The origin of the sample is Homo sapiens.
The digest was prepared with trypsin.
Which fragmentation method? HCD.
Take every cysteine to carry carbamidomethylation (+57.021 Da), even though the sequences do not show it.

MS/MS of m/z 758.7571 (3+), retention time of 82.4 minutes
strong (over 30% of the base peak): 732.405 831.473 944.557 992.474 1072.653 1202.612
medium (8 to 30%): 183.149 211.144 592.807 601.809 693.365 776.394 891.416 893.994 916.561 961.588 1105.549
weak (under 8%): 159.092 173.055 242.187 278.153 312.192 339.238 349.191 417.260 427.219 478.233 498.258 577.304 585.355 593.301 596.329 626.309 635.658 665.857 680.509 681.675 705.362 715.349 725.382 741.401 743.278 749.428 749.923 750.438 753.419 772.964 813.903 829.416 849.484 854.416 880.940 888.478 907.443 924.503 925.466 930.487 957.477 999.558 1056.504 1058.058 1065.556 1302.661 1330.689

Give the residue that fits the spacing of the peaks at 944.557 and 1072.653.
Here the gap is 128.096, a match for lysine (K) with its residue mass of 128.095.

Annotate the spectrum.
278.153 [y2]; 349.191 [y3]; 478.233 [y4]; 577.304 [y5]; 705.362 [y6]; 776.394 [y7]; 891.416 [y8]; 992.474 [y9]; 1105.549 [y10]; 1202.612 [y11]; 601.809 [y11^2+]; 665.857 [y12^2+]; 417.260 [b3]; 732.405 [b6]; 831.473 [b7]; 944.557 [b8]; 1072.653 [b9]; 585.355 [b10^2+]; 849.484 [b15^2+]; 592.807 [y11-H2O^2+]; 593.301 [y11-NH3^2+]; 916.561 [a8]; 183.149 [internal PL-CO]; 211.144 [internal PL]; 242.187 [internal LK]; 312.192 [internal PLT]; 339.238 [internal LKP]; 427.219 [internal PLTD]; 498.258 [internal PLTDA]

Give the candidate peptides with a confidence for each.
- IFRLSDVLKPLTDAQVEAMK: 99%

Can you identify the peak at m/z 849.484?
m/z 849.484 is b15^2+: the first 15 residues (IFRLSDVLKPLTDAQ), charge 2+.

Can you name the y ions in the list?
y2, y3, y4, y5, y6, y7, y8, y9, y10, y11 and y12.

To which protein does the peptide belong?
Symplekin (SYMPK, Q92797), residues 543 to 562.

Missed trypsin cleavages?
Missed sites: 1, after R3.